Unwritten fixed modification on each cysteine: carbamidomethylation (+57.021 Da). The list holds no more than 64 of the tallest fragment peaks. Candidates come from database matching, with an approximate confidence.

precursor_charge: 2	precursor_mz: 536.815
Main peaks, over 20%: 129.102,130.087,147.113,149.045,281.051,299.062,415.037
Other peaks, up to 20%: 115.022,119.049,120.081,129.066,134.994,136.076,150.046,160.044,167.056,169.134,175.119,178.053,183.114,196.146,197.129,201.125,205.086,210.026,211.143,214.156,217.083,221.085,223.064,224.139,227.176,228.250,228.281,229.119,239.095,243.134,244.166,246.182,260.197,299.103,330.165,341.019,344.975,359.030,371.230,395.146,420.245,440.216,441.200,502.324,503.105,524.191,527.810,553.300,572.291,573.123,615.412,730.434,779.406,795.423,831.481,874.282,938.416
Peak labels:
mz,ion
147.11,y1+
260.20,y2+
502.32,y4+
615.41,y5+
730.43,y6+
831.48,y7+
129.10,y1-H2O+
130.09,y1-NH3+
371.23,y3-H2O+
224.14,b2-H2O+
440.22,b4-H2O+
441.20,b4-NH3+
553.30,b5-H2O+
795.42,b7-H2O+
214.16,a2+
527.81,precursor-H2O++
330.17,int(LTD)
Call: QLTDIIELK (99%)
Mods: none
Explained intensity: 26%
Protein: Leucine-rich repeat-containing protein 15-like (LOC112455879, A0A6J1PXB3)
Residues: 474-482
Observed mass: 1071.615 Da
Order taken from the database: Q1-L2, I6-E7

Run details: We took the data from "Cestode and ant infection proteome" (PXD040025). Source species: Temnothorax nylanderi. Haemolymph in ammonium bicarbonate, reduced (DTT), alkylated (iodoacetamide), LysC/trypsin digested, C18 StageTip; nanoLC 50 cm C18, 90 min gradient, Orbitrap Exploris 480 Top20 DDA with HCD. Protease used: trypsin. Note that fragmentation was by HCD.